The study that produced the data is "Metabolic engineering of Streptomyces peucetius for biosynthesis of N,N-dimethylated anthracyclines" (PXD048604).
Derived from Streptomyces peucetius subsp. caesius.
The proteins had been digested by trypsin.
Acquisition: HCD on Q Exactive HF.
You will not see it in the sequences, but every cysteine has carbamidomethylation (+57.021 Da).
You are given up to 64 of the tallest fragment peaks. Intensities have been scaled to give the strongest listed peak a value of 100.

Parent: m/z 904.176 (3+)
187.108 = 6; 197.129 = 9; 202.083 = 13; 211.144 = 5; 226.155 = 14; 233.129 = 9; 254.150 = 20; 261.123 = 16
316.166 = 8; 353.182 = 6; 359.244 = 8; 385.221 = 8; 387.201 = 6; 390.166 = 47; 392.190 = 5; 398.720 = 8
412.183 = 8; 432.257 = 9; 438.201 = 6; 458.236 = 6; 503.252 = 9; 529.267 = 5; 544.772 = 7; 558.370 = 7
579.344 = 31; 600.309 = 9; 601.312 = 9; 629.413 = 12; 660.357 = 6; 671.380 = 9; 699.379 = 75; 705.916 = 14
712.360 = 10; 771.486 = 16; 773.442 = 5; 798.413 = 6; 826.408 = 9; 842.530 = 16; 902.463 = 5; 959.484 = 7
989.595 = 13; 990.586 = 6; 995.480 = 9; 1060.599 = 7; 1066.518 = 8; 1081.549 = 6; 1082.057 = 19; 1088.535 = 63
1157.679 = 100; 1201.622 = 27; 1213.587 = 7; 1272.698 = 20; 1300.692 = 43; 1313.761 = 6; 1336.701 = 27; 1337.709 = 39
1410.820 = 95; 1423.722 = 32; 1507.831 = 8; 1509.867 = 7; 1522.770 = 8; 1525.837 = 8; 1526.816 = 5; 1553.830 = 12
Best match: RLDSAGVPYEIVPGVPAFAAAAAALKR (firm)
Calculated mass: 2709.4966 Da
Explained intensity: 70%
Bonds covered: 15 of 26
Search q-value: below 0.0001
Fragment assignments: int. VP 197.13, int. PY-CO 233.13, int. GVP 254.15, int. PY 261.12, int. PAF 316.17, b3+ 385.22, int. PAFA 387.20, int. PYE 390.17, b8++ 398.72, int. PAFAA 458.24, int. PYEI 503.25, b10++ 544.77, y5+ 558.37, y12++ 579.34, b6+ 600.31, b11++ 601.31, y6+ 629.41, a7+ 671.38, b7+ 699.38, y15++ 705.92, y8+ 771.49, y9+ 842.53, b9+ 959.48, y10+ 989.60, b10+ 1088.54, y12+ 1157.68, b11+ 1201.62, a12+ 1272.70, b12+ 1300.69, y14+ 1313.76, y15+ 1410.82, a15+ 1525.84, b15+ 1553.83